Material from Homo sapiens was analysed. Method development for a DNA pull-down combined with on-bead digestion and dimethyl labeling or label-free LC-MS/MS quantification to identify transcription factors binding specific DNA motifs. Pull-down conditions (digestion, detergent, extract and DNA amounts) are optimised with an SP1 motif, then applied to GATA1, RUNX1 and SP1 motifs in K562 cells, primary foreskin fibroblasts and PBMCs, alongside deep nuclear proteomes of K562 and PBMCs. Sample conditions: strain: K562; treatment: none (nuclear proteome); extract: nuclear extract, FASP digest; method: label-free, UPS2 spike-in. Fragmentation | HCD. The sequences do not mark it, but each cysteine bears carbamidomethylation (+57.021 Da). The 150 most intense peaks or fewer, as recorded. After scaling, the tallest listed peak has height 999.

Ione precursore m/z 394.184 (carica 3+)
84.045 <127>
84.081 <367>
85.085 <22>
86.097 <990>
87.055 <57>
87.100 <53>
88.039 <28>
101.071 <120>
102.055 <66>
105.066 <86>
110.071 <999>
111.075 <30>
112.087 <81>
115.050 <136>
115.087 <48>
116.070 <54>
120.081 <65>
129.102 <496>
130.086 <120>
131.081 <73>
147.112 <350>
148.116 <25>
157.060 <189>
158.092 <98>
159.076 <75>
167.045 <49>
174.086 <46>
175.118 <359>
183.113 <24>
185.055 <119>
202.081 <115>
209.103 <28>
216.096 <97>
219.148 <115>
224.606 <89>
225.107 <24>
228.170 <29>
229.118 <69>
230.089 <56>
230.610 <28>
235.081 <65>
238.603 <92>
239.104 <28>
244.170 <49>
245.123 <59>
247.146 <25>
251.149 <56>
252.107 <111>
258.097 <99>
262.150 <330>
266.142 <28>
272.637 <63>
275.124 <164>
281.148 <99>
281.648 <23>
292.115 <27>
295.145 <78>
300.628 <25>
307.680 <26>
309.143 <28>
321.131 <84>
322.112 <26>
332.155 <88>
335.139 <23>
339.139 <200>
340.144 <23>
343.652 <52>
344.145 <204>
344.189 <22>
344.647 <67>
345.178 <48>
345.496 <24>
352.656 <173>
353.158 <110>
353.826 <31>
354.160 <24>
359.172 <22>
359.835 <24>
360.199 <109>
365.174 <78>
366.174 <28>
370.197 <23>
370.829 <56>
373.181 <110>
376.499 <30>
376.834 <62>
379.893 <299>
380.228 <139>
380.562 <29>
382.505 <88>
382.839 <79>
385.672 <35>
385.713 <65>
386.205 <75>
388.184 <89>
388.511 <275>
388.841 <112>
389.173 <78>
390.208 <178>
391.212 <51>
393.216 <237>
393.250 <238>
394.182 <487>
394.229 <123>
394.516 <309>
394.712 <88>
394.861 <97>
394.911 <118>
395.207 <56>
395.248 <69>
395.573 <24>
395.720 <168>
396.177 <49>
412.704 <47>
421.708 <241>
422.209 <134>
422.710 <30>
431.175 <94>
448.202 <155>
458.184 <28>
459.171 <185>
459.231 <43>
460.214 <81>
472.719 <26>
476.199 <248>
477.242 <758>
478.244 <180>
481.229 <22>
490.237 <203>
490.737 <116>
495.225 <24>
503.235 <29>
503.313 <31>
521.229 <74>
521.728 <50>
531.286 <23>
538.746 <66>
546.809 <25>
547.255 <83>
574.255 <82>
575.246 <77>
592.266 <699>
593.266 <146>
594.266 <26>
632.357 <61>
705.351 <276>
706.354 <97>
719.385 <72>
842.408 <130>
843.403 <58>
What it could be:
1. SNHHLDSQSR | 90%
Elemental formula: C46H73N19O18
Theoretical neutral mass: 1179.5381 Da
Explained intensity: 63%
Cleavages seen: 9 of 9
Taxon: Homo sapiens
Precursor neutral mass: 1179.530 Da
Residues the ladder does not order: none
Annotation: 110.071 = immonium H, 86.097 = immonium L/I, 477.242 = y(4)+, 592.266 = y(5)+, 394.182 = prec+++, 175.118 = y(1)+, 262.150 = y(2)+, 394.516 = prec+++ isotope, 705.351 = y(6)+, 388.511 = prec-NH3+++, 476.199 = b(4)+, 421.708 = y(7)++, 344.145 = b(6)-NH3++, 490.237 = y(8)++, 339.139 = b(3)+, 459.171 = b(4)-NH3+, 478.244 = y(4)+ isotope, 390.208 = y(3)+, 352.656 = b(6)++, 275.124 = internal-HH, 448.202 = a(4)+, 593.266 = y(5)+ isotope, 422.209 = y(7)++ isotope, 842.408 = y(7)+, 84.045 = immonium Q-NH3, 101.071 = immonium Q, 185.055 = b(2)-NH3+, 490.737 = y(8)++ isotope, 202.081 = b(2)+, 252.107 = internal-NH, 353.158 = b(6)++ isotope, 373.181 = y(3)-NH3+, 158.092 = y(1)-NH3+, 216.096 = internal-SQ, 706.354 = y(6)+ isotope, 238.603 = b(4)++, 388.184 = prec-H2O+++, 321.131 = b(3)-H2O+, 547.255 = y(9)++, 574.255 = y(5)-H2O+, 460.214 = y(4)-NH3+, 112.087 = immonium R-NH3, 365.174 = y(9)+++, 295.145 = b(5)++, 229.118 = internal-LD, 344.647 = b(6)-NH3++ isotope, 538.746 = y(9)-NH3++, 245.123 = y(2)-NH3+, 87.055 = immonium N, 251.149 = internal-HL, 230.089 = b(4)-NH3++, 87.100 = immonium L/I isotope, 343.652 = b(6)-H2O++, 391.212 = y(3)+ isotope, 396.177 = b(7)++, 412.704 = y(7)-H2O++, 174.086 = a(2)+, 459.231 = y(4)-H2O+, 111.075 = immonium H isotope, 422.710 = y(7)++ 2nd isotope, 503.235 = internal-HHLD, 239.104 = b(4)++ isotope, 458.184 = b(4)-H2O+, 366.174 = internal-HLD, 230.610 = y(4)-NH3++, 88.039 = immonium D, 594.266 = y(5)+ 2nd isotope, 322.112 = b(3)-NH3+, 340.144 = b(3)+ isotope, 481.229 = y(8)-H2O++